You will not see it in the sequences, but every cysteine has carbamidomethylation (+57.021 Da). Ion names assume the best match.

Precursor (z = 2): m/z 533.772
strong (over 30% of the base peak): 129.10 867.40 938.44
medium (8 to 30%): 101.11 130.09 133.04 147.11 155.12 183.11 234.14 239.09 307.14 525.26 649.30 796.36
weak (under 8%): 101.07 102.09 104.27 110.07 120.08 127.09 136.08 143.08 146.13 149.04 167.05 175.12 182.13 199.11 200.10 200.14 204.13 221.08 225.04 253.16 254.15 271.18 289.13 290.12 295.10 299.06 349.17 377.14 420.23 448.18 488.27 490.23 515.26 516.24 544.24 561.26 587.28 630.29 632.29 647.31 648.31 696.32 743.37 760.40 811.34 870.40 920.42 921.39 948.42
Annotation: [(147.11, "y_1+ +K"), (307.14, "y_2+ +C"), (420.23, "y_3+ +L"), (649.30, "y_5+ +DN"), (796.36, "y_6+ +F"), (867.40, "y_7+ +A"), (938.44, "y_8+ +A"), (200.14, "b_2+ +KA"), (271.18, "b_3+ +A"), (647.31, "b_6+ +FDN"), (760.40, "b_7+ +L"), (129.10, "y_1-H2O+"), (130.09, "y_1-NH3+"), (289.13, "y_2-H2O+"), (290.12, "y_2-NH3+"), (182.13, "b_2-H2O+"), (183.11, "b_2-NH3+"), (253.16, "b_3-H2O+"), (254.15, "b_3-NH3+"), (515.26, "b_5-H2O+"), (630.29, "b_6-NH3+"), (743.37, "b_7-NH3+"), (101.11, "a_1+"), (525.26, "p-NH3++"), (143.08, "AA internal"), (377.14, "FDN internal"), (448.18, "AFDN internal"), (490.23, "FDNL internal"), (120.08, "imm(F)"), (133.04, "imm(C(cam))")]
Rank 1: KAAFDNLCK
Match probability: 99%
Formula: C46H75N13O14S | Theoretical neutral mass: 1065.5277 Da | Explained intensity: 74% | Bond coverage: 7 of 8 | Order not fixed by the main ion series: D5-N6

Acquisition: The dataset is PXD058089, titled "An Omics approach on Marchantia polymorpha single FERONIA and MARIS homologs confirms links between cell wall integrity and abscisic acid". The origin of the sample is Marchantia polymorpha. Sample conditions: run type: fraction series; material: thallus with rhizoids; pooled conditions: Tak-1, Tak-2, Mpfer-1, Mpmri-1; extract: strong cation exchange fractionation; fraction: SCX fraction 7. Digestion protease: trypsin. Instrument = Q Exactive Plus; fragmentation = HCD.